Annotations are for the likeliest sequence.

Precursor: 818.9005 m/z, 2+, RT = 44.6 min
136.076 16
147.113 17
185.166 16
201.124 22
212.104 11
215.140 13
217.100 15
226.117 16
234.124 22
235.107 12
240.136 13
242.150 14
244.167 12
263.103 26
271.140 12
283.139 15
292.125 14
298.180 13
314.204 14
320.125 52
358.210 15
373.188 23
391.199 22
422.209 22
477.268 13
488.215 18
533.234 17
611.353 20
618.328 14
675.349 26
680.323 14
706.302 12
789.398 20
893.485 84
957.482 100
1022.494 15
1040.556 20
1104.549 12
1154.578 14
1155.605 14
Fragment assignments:
y1 147.113
a2 235.107
b2 263.103
internal-GVN 271.140
internal-PAN 283.139
a3 292.125
b3 320.125
y3-CH4SO 358.210
y3 422.209
b5 533.234
y6-CH4SO 611.353
y5 618.328
y6 675.349
y7 789.398
y9-CH4SO 893.485
y9 957.482
y10-CH4SO 1040.556
y10 1104.549
Interpretation: FDGVNFPANGPVM[+15.9949]QK (0.99)
Mods: oxidation on M13; Molecular formula: C73H109N19O22S; Theoretical neutral mass: 1635.7715 Da; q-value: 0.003; Source protein: Green fluorescent protein (Q962P9); Neutral mass: 1635.786 Da; Order not shown by the fragments: F1-D2, V4-N5, P7-A8, P11-V12, M13-Q14

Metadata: The proteins were cleaved with trypsin. MS instrument: Orbitrap Fusion Lumos.